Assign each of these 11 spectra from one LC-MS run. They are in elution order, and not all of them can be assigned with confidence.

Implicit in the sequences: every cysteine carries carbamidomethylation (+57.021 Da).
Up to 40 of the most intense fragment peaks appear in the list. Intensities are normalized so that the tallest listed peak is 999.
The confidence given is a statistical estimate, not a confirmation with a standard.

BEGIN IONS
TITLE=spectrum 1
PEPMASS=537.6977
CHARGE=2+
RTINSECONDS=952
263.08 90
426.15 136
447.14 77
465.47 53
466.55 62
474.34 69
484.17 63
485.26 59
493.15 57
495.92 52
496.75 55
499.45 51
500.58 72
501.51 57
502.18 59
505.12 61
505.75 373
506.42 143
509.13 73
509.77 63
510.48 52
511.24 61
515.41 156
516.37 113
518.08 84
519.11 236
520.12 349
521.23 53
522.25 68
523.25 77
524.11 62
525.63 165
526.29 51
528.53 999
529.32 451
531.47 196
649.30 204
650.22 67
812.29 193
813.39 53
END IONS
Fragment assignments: 447.14 y3 +YQH, 649.30 y5 +DS, 812.29 y6 +Y, 263.08 b2 +M[+15.9949]D, 426.15 b3 +Y, 523.25 b4-H2O, 528.53 p-H2O 2+, 650.22 y5 M+1, 813.39 y6 M+1
Candidate sequences:
#1 M[+15.9949]DYDSYQH | about even, 50%
#2 other | about even, 50%

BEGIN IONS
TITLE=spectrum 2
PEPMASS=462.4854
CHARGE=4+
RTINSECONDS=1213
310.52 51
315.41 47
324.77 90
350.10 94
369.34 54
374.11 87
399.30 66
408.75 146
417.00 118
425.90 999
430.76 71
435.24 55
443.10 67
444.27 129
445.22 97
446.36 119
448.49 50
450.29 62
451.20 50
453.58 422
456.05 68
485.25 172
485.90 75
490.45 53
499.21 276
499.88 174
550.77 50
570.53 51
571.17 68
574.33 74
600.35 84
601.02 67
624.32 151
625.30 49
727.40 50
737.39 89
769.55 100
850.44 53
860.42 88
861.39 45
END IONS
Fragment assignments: 624.32 y6, 850.44 y8 +PE, 425.90 y8 2+, 550.77 y10 2+ +LH, 600.35 y11 2+ +V, 446.36 y12 3+ +H, 324.77 b7 2+, 374.11 b8 2+ +V, 860.42 b9 +L, 430.76 b9 2+, 408.75 b12 3+ +HPE, 769.55 b16 2+, 350.10 y3-NH3, 485.25 y9-H2O 2+, 499.21 b10 2+ or y14 3+, 625.30 y6 M+1, 861.39 b9 M+1
Candidate sequences:
#1 HGSAASHVLHPESGLGYK | highly likely, 90%
Formula: C81H123N25O25
Mass error: +0.2 ppm
Intensity explained: 57%
Bonds covered: 7 of 17

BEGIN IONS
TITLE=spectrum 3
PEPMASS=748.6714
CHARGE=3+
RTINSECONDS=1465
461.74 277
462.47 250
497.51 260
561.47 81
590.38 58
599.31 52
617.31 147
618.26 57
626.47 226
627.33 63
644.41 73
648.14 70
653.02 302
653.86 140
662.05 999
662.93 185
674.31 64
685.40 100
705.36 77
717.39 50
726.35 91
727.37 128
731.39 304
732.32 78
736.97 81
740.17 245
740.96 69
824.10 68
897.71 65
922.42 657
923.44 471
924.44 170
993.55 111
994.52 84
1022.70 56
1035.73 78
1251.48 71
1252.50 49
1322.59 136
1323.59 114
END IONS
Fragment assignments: 922.42 y8, 461.74 y8 2+, 993.55 y9 +A, 497.51 y9 2+, 561.47 y10 2+ +Q, 599.31 y16 3+, 1251.48 b10, 1322.59 b11 +A, 662.05 b11 2+, 1035.73 b18 2+, 653.02 b11-H2O 2+, 626.47 y4 or b10 2+, 923.44 y8 M+1, 1252.50 b10 M+1, 1323.59 b11 M+1
Candidate sequences:
#1 YREACQEGEQAGAPAWQHR | highly likely, 90%
Formula: C94H138N32O31S
Mass error: -0.1 ppm
Intensity explained: 58%
Bonds covered: 5 of 18

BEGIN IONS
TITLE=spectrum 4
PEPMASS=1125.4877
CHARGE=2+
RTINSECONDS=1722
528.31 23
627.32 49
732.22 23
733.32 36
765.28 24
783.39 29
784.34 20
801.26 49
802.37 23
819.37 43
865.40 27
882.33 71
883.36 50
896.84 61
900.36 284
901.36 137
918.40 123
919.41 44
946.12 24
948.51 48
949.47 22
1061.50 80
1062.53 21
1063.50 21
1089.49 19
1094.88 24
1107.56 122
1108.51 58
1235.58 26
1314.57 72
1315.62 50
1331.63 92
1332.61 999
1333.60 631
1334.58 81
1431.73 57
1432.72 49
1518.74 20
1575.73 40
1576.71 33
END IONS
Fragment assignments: 733.32 y7, 948.51 y9 +SQ, 1063.50 y10 +D, 1235.58 y12 +N[+0.9840]G, 1332.61 y13 +P, 1431.73 y14 +V, 1518.74 y15 +S, 1575.73 y16 +G, 946.12 y19 2+ +VSE, 732.22 b7, 819.37 b8 +S, 918.40 b9 +V, 1314.57 y13-H2O, 528.31 b5-H2O, 801.26 b8-H2O, 900.36 b9-H2O, 802.37 b8-H2O M+1, 901.36 b9-H2O M+1, 919.41 b9 M+1, 949.47 y9 M+1, 1333.60 y13 M+1, 1432.72 y14 M+1
Candidate sequences:
#1 DEDVSEGSVPN[+0.9840]GDSQSGVDSLR | highly likely, 90%
Formula: C88H140N26O43
Mass error: +1.8 ppm
Intensity explained: 75%
Bonds covered: 9 of 21

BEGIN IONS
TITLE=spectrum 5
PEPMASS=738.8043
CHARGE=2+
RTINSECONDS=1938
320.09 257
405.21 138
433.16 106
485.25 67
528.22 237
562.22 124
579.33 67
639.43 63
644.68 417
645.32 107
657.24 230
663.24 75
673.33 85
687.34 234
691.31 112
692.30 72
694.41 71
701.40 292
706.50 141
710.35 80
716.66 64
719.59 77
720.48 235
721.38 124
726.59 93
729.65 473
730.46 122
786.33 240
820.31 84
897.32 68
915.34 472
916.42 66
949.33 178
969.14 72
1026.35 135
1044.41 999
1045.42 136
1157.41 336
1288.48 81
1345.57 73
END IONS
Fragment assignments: 528.22 y5, 657.24 y6 +E, 786.33 y7 +E, 915.34 y8 +E, 1044.41 y9 +E, 1157.41 y10 +I, 579.33 y10 2+, 1345.57 y12 +GM, 320.09 b3 +MGM, 433.16 b4 +I, 562.22 b5 +E, 691.31 b6 +E, 820.31 b7 +E, 949.33 b8 +E, 701.40 b12 2+, 897.32 y8-H2O, 1026.35 y9-H2O, 405.21 a4, 663.24 a6, 644.68 y11 2+ or b11 2+, 673.33 y12 2+ or b6-H2O, 1288.48 y11 or b11, 729.65 p-H2O 2+, 916.42 y8 M+1, 1045.42 y9 M+1
Candidate sequences:
#1 MGMIEEEESDHLG | almost certain, 99%
Formula: C59H93N15O25S2
Mass error: +2.2 ppm
Intensity explained: 77%
Bonds covered: 8 of 12

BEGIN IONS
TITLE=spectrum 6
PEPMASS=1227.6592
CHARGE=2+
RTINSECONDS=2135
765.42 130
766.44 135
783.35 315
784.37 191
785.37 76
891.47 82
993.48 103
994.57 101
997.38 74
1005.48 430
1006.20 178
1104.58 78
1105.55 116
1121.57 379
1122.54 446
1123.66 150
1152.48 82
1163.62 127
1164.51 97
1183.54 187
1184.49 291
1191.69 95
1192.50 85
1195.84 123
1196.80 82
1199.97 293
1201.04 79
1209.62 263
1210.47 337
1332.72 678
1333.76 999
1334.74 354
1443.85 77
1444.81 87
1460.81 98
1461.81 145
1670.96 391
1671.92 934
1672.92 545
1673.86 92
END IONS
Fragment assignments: 783.35 y7, 1332.72 y12, 1460.81 y13 +Q, 1670.96 y15 +PI, 1005.48 y18 2+ +PLQ[+0.9840], 784.37 b7, 1122.54 b10 +PIQ, 1444.81 b13 +PPQ, 1671.92 b15 +NL, 765.42 y7-H2O, 993.48 y9-NH3, 1121.57 y10-NH3, 1443.85 y13-NH3, 891.47 y16-H2O 2+, 1104.58 b10-H2O, 1105.55 b10-NH3, 766.44 y7-NH3 or b7-H2O, 785.37 b7 M+1, 1123.66 b10 M+1, 1672.92 b15 M+1
Candidate sequences:
#1 TSQQPLQ[+0.9840]PIQPPQNLSVQQPPK | less likely, 30%
#2 TSQQPLQPIQPPQNLSVQ[+0.9840]QPPK | less likely, 15%
#3 TSQ[+0.9840]QPLQPIQPPQNLSVQQPPK | less likely, 15%
#4 TSQQ[+0.9840]PLQPIQPPQNLSVQQPPK | less likely, 15%
#5 other | less likely, 25%

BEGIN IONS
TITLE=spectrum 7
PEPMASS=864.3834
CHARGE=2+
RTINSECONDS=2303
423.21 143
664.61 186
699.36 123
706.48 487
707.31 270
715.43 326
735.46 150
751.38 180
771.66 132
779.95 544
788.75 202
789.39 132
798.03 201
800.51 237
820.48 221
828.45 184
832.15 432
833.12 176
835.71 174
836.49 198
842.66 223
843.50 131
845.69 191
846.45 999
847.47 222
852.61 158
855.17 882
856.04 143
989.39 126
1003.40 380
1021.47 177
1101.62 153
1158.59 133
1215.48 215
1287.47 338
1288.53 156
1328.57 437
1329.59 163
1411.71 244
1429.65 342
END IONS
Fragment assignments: 1287.47 y11, 751.38 y13 2+ +TI, 1021.47 b9, 798.03 b14 2+, 423.21 b4-H2O, 1003.40 b9-H2O, 1215.48 b11-H2O, 1328.57 b12-H2O, 1429.65 b13-H2O, 855.17 p-H2O 2+, 1288.53 y11 M+1, 1329.59 b12-H2O M+1
Candidate sequences:
#1 EPTIPHACDPDLTFD | highly likely, 90%
Formula: C75H110N18O27S
Mass error: +0.8 ppm
Intensity explained: 34%
Bonds covered: 4 of 14

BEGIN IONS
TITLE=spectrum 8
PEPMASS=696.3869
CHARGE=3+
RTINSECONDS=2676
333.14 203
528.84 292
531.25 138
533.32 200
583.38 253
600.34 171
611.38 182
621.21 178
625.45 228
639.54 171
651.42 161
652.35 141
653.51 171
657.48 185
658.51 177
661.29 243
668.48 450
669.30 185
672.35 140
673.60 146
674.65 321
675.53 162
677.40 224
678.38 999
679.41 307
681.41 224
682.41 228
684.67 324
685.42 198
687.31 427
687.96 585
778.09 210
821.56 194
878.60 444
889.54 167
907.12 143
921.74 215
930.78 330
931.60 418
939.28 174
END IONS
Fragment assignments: 333.14 y3 +SVK, 533.32 y5 +SL, 661.29 y6 +Q, 889.54 y8 +DL, 600.34 b5, 778.09 b14 2+, 821.56 b15 2+ +S, 657.48 b12 2+ or b6, 921.74 b17 2+ or y17 2+
Candidate sequences:
#1 MIEIIGLVAEEDLQSLSVK | highly likely, 90%
Formula: C92H159N21O31S
Mass error: +7.5 ppm
Intensity explained: 17%
Bonds covered: 6 of 18

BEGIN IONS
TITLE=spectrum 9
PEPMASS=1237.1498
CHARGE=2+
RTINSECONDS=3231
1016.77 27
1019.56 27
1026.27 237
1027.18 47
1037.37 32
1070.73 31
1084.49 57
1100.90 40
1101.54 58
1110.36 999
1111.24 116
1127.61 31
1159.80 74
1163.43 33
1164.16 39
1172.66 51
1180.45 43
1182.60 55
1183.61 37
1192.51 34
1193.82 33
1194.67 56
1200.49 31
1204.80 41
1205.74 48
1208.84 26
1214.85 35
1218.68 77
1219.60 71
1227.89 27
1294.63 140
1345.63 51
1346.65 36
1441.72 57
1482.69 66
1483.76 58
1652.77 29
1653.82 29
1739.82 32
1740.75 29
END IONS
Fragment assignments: 1019.56 y8, 1182.60 y9 +Y, 1345.63 y10 +Y, 1482.69 y11 +H, 1652.77 y13 +GL, 1739.82 y14 +S, 1026.27 y17 2+ +PLT, 1110.36 y19 2+ +PA, 1127.61 b12, 1183.61 y9 M+1, 1346.65 y10 M+1, 1483.76 y11 M+1, 1653.82 y13 M+1, 1740.75 y14 M+1
Candidate sequences:
#1 GPVPAPLTSGLHYYTTLEELWK via the M+1 peak | almost certain, 99%
Formula: C117H174N26O33
Intensity explained: 56%
Bonds covered: 8 of 21

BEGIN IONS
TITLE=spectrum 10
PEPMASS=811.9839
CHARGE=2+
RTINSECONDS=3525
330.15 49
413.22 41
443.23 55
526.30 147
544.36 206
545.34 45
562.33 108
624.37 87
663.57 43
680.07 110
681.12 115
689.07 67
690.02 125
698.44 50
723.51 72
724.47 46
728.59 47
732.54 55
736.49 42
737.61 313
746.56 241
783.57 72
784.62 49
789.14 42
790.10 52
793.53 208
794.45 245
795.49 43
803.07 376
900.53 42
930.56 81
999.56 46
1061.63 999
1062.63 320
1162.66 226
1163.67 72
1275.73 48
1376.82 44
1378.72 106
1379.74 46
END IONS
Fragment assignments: 624.37 y5, 723.51 y6 +V, 794.45 y7 +A, 1061.63 y10 +PGL, 1162.66 y11 +T, 1275.73 y12 +L, 1376.82 y13 +T, 689.07 y13 2+, 562.33 b5, 900.53 b9, 999.56 b10 +V, 1378.72 b13 +HLE, 690.02 b13 2+, 746.56 b14 2+ +I, 680.07 y13-H2O 2+, 330.15 b3-H2O, 443.23 b4-H2O, 544.36 b5-H2O, 698.44 b7-H2O, 681.12 b13-H2O 2+, 737.61 b14-H2O 2+, 803.07 p-H2O 2+, 795.49 y7 M+1, 1062.63 y10 M+1, 1163.67 y11 M+1, 1379.74 b13 M+1
Candidate sequences:
#1 VFTLTPGLAVHLEIL | almost certain, 99%
Formula: C78H127N17O20
Mass error: +5.5 ppm
Intensity explained: 81%
Bonds covered: 9 of 14

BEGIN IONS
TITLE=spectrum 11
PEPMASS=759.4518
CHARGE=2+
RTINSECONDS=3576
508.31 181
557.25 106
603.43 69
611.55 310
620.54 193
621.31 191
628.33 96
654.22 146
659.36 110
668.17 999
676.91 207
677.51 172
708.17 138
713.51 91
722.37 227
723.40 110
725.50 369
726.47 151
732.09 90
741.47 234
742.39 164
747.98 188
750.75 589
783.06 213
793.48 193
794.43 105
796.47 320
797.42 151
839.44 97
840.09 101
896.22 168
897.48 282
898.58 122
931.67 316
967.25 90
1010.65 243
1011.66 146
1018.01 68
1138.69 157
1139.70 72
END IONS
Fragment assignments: 508.31 y4, 621.31 y5 +L, 722.37 y6 +T, 793.48 y7 +A, 725.50 b7, 796.47 b8 +A, 897.48 b9 +T, 1010.65 b10 +L, 1138.69 b11 +Q, 620.54 b12 2+ +T, 603.43 y5-H2O, 750.75 p-H2O 2+, 723.40 y6 M+1, 726.47 b7 M+1, 794.43 y7 M+1, 797.42 b8 M+1, 898.58 b9 M+1, 1011.66 b10 M+1, 1139.70 b11 M+1
Candidate sequences:
#1 ALLEKVAATLQTLF | almost certain, 99%
Formula: C71H120N16O20
Mass error: +1.7 ppm
Intensity explained: 49%
Bonds covered: 6 of 13

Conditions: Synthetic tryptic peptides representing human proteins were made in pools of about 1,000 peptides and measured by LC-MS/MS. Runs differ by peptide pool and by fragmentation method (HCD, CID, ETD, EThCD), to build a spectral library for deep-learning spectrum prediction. Conditions of this sample: run type: standard; material: synthetic tryptic peptide pool. Spectra were acquired by CID fragmentation; the instrument was Orbitrap Fusion ETD. The fragment scans are low resolution (about ±0.5 m/z). These are synthetic peptides, not a digest.